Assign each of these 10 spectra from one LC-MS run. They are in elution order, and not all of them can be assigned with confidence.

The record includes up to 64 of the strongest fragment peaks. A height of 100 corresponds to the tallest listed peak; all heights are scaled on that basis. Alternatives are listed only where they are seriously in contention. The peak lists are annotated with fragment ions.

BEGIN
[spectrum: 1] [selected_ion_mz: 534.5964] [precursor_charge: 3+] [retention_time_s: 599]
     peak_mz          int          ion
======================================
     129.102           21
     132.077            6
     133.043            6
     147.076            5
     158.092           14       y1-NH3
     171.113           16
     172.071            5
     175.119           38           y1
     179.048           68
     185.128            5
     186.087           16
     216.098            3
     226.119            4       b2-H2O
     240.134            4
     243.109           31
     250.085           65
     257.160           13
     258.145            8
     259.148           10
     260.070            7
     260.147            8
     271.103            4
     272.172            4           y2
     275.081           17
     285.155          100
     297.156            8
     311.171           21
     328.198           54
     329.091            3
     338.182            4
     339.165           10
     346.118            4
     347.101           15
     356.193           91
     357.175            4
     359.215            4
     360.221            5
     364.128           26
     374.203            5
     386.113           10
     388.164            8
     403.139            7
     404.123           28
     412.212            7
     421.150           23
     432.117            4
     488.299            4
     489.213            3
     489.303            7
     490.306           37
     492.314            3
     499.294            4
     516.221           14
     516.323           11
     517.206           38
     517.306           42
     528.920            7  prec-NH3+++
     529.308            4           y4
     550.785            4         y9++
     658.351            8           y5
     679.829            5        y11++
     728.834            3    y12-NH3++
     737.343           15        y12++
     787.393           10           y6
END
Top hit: KDEEGQKEEEKPR
Certainty: 90%
Bonds covered: 8 of 12

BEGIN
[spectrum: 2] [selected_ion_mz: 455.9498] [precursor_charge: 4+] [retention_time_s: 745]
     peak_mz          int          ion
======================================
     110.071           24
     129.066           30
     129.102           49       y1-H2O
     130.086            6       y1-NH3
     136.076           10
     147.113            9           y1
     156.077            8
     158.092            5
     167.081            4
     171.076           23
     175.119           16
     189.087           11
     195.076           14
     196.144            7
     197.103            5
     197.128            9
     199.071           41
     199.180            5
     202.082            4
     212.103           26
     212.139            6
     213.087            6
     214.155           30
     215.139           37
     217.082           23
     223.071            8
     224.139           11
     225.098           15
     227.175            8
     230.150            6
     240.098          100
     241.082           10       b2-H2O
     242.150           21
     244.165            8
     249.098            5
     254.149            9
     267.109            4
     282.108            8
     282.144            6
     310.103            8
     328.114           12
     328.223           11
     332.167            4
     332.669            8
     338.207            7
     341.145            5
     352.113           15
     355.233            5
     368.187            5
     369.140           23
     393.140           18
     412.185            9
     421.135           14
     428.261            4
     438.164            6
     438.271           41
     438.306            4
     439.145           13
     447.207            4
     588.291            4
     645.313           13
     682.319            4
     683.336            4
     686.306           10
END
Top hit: EEEEGGEKEEEEGRGK
Certainty: 60%

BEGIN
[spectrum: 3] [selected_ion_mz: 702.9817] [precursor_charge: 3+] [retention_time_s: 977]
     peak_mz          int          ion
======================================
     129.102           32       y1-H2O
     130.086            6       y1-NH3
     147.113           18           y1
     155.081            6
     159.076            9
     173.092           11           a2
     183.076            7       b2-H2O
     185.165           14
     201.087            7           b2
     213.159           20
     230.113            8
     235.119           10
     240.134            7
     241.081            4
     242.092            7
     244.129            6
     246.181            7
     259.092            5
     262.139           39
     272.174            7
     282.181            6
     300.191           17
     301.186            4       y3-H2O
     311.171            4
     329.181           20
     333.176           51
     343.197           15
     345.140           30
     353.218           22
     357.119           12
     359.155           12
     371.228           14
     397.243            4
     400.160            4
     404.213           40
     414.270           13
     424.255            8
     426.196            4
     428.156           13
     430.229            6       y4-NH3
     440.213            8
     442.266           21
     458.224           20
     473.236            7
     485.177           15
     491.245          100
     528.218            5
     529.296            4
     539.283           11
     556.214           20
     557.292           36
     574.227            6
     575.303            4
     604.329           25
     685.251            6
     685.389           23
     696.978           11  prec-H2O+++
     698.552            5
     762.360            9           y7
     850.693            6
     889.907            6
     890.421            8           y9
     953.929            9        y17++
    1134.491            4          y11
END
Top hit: EAEEEEKKDEGAGEEQATK
Certainty: 90%
Bonds covered: 5 of 18

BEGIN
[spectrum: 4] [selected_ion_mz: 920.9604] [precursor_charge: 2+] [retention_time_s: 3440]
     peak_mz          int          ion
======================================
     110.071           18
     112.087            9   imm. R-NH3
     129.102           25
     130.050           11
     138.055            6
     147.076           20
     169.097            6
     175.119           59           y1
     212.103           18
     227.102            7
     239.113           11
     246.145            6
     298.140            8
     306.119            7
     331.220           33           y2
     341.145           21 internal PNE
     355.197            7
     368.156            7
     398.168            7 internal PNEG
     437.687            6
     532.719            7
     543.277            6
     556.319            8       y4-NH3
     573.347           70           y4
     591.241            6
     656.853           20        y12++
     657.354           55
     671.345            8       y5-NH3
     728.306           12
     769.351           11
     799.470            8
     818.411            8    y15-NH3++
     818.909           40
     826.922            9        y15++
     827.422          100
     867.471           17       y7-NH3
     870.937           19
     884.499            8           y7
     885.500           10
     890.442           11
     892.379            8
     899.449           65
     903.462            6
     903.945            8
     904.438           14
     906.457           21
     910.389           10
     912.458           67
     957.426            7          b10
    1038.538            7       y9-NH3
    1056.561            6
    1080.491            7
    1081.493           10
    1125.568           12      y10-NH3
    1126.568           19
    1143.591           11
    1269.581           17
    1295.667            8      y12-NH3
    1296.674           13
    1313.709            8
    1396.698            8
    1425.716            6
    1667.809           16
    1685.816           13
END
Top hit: TSPNEGLSGNPVDIERR
Certainty: 90%
Bonds covered: 6 of 16

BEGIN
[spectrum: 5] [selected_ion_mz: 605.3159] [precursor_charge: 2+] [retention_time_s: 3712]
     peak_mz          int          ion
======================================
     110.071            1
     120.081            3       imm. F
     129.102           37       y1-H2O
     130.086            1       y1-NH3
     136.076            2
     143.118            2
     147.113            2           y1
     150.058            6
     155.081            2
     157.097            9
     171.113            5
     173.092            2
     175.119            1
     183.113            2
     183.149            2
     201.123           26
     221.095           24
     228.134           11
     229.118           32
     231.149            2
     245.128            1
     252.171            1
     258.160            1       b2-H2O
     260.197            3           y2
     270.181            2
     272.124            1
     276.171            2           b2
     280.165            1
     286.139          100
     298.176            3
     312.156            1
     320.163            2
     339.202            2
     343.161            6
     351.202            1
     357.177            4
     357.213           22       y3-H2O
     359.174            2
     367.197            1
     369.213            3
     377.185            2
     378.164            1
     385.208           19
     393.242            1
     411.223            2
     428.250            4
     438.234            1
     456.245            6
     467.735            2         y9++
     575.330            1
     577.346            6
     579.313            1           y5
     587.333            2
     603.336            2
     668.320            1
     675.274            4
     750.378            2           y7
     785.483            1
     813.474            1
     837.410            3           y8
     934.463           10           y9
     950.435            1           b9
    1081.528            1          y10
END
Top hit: KFPSGNFGDIK
Certainty: 90%
Bonds covered: 7 of 10

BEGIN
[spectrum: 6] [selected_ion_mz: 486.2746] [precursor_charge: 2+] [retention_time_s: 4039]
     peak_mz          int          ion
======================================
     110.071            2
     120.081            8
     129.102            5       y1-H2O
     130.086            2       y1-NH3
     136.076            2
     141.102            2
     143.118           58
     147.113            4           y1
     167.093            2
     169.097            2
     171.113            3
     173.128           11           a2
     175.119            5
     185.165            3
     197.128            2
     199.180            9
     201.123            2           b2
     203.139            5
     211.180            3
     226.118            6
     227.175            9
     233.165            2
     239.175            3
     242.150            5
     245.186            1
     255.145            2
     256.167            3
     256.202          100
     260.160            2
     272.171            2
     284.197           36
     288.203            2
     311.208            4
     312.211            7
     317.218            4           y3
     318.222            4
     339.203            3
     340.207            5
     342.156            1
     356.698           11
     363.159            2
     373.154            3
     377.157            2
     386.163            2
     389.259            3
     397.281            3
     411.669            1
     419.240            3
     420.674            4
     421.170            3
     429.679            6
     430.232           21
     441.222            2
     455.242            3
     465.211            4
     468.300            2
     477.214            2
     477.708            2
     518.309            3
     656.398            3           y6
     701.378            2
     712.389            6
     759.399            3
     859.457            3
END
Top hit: SIDPELLGK
Certainty: 25%

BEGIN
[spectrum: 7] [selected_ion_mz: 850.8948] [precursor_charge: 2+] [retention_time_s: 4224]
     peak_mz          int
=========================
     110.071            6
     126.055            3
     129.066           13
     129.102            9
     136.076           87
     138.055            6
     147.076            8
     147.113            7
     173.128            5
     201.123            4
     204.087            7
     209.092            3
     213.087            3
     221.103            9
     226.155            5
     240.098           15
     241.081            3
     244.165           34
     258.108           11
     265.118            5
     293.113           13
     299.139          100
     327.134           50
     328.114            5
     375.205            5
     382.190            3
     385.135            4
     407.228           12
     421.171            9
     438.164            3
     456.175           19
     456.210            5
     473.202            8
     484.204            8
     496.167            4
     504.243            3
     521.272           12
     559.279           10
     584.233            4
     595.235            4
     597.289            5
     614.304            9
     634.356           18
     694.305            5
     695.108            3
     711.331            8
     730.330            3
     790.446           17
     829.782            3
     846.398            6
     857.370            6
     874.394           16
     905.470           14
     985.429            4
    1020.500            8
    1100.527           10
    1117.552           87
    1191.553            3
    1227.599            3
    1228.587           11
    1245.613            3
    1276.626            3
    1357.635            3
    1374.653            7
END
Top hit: no confident match

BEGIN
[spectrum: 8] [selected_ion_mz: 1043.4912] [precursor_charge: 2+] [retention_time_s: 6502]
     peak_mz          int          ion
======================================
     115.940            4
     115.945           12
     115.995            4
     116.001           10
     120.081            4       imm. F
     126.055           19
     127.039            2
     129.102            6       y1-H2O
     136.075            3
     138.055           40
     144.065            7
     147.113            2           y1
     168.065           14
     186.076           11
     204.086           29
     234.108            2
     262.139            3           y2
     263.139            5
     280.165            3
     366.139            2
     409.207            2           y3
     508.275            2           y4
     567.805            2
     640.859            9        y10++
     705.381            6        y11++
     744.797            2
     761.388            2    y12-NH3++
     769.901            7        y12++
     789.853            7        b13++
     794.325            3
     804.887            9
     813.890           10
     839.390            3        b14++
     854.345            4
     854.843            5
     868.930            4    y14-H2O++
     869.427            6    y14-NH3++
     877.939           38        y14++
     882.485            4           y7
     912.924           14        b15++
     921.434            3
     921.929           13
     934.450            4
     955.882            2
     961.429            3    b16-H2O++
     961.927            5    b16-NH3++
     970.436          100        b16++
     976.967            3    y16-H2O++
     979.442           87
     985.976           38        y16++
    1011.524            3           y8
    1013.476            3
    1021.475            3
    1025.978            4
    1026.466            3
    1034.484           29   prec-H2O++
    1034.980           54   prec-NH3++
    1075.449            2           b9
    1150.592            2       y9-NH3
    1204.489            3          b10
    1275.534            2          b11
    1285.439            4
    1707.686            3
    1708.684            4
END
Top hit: DTDSEEEIREAFRVFDK
Certainty: 99%
Bonds covered: 12 of 16

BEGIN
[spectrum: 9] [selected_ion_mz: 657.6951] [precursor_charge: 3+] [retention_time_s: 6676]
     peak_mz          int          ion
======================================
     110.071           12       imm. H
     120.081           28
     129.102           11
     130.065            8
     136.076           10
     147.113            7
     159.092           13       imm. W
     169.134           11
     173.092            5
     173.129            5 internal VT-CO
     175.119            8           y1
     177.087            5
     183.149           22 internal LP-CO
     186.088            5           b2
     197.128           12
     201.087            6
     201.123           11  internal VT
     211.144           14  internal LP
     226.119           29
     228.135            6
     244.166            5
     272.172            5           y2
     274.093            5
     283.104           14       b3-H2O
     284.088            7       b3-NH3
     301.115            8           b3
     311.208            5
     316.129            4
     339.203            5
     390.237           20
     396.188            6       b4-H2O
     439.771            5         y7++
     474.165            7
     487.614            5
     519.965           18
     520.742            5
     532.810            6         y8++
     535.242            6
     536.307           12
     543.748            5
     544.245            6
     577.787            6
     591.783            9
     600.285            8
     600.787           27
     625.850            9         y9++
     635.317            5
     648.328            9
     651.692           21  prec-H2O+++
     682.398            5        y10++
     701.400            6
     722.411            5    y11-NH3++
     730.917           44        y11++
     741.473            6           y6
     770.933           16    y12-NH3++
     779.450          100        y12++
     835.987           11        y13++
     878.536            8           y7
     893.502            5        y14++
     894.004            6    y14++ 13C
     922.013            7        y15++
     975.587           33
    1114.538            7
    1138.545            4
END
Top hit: QGDLPPLWWHIVTRPR
Certainty: 99%
Bonds covered: 12 of 15

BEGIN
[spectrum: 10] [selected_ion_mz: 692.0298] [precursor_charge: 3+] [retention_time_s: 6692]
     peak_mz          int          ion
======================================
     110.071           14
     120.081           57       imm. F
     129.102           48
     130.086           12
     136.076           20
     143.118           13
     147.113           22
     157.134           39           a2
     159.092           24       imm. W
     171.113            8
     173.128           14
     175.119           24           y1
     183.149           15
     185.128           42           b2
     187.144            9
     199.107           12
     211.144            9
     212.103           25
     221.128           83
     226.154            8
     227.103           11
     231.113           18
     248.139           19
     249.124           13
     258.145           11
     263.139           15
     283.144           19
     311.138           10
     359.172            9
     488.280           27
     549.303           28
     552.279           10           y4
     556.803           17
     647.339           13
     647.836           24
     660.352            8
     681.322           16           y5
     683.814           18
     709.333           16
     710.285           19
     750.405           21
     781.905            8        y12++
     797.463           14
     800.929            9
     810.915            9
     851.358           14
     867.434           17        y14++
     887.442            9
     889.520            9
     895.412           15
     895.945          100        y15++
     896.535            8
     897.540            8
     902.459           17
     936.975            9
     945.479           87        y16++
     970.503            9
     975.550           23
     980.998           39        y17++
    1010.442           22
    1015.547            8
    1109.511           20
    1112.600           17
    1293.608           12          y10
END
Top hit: LAVGNGLRPSIWEEFTER
Certainty: 99%
Bonds covered: 9 of 17

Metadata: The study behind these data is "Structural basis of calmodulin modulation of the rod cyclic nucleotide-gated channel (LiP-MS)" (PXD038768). Source organism: Bos taurus. Sample conditions: material: rod outer segment membranes. Digested with trypsin. For these measurements the instrument was Orbitrap Exploris 480 and fragmentation was done by HCD.